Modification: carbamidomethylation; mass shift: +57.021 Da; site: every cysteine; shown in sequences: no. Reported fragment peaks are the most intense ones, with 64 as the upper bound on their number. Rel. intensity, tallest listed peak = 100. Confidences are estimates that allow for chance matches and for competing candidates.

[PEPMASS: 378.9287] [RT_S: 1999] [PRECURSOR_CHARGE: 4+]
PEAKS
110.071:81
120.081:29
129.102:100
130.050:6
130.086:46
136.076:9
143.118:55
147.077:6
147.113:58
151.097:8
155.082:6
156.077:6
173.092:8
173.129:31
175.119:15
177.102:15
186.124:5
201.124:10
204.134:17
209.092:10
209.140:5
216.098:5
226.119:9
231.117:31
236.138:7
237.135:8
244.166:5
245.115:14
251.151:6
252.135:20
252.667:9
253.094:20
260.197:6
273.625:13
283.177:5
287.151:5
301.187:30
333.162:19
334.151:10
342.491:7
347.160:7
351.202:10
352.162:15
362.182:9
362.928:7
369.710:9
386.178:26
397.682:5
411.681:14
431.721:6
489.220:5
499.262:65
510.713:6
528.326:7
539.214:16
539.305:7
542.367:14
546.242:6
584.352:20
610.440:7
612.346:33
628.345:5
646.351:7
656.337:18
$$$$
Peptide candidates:
  HDVHGFEM[Oxidation]DKPGK [0.99]
Monoisotopic mass: 1511.6827 Da; Precursor mass error: +2.0 ppm; Cleavages seen: 9 of 12; Observed mass: 1511.686 Da
Fragment matches:
| m/z | ion |
|---|---|
| 147.113 | y1 |
| 204.134 | y2 |
| 301.187 | y3 |
| 151.097 | y3^2 |
| 231.117 | y6^3 |
| 253.094 | b2 |
| 352.162 | b3 |
| 489.220 | b4 |
| 245.115 | b4^2 |
| 546.242 | b5 |
| 273.625 | b5^2 |
| 347.160 | b6^2 |
| 411.681 | b7^2 |
| 129.102 | y1-18 |
| 130.086 | y1-17 |
| 186.124 | y2-18 |
| 283.177 | y3-18 |
| 334.151 | b3-18 |
| 362.928 | prec-64^4 |
| 110.071 | imm. H |
| 120.081 | imm. F |

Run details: Digestion: trypsin. For these measurements the instrument was Orbitrap Exploris 480 and fragmentation was done by HCD.